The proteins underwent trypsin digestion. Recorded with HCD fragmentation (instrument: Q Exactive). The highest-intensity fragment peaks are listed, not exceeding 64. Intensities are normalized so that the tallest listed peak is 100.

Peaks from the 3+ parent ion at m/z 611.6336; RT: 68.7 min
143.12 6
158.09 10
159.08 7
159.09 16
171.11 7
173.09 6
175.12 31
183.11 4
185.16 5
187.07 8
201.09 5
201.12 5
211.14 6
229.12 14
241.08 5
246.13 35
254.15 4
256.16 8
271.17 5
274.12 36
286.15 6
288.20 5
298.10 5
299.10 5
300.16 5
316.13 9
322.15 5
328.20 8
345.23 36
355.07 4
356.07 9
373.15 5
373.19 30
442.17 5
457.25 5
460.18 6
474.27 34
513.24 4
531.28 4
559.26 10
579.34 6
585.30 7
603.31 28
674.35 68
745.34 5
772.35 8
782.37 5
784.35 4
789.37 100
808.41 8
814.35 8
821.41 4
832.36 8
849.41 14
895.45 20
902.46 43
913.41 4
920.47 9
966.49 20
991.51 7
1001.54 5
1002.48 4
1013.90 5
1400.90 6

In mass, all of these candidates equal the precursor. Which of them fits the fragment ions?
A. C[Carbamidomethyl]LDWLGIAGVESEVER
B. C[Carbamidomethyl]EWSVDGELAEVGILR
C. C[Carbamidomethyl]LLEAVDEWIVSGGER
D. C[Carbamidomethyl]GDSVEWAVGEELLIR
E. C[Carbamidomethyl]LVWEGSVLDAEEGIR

C[Carbamidomethyl]LVWEGSVLDAEEGIR, choice E. Totals of matched b and y ions: 3 for A, 2 for B, 2 for C, 3 for D and 14 for E.

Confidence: 0.99
Assignments: 143.12 (internal-GI-CO) | 158.09 (y(1)-NH3) | 159.08 (internal-EG-CO) | 159.09 (imm(W)) | 171.11 (internal-GI) | 173.09 (internal-AE-CO) | 175.12 (y(1)) | 187.07 (internal-EG) | 201.09 (internal-AE) | 201.12 (internal-LD-CO) | 229.12 (internal-LD) | 246.13 (a(2)) | 271.17 (y(2)-NH3) | 274.12 (b(2)) | 286.15 (internal-VW) | 288.20 (y(2)) | 300.16 (internal-LDA) | 316.13 (internal-WE) | 328.20 (y(3)-NH3) | 345.23 (y(3)) | 373.19 (b(3)) | 457.25 (y(4)-NH3) | 460.18 (internal-WEGS) | 474.27 (y(4)) | 531.28 (a(4)) | 559.26 (b(4)) | 585.30 (y(5)-H2O) | 603.31 (y(5)) | 674.35 (y(6)) | 745.34 (b(6)) | 772.35 (y(7)-NH3) | 789.37 (y(7)) | 814.35 (b(7)-H2O) | 832.36 (b(7)) | 902.46 (y(8)) | 1001.54 (y(9))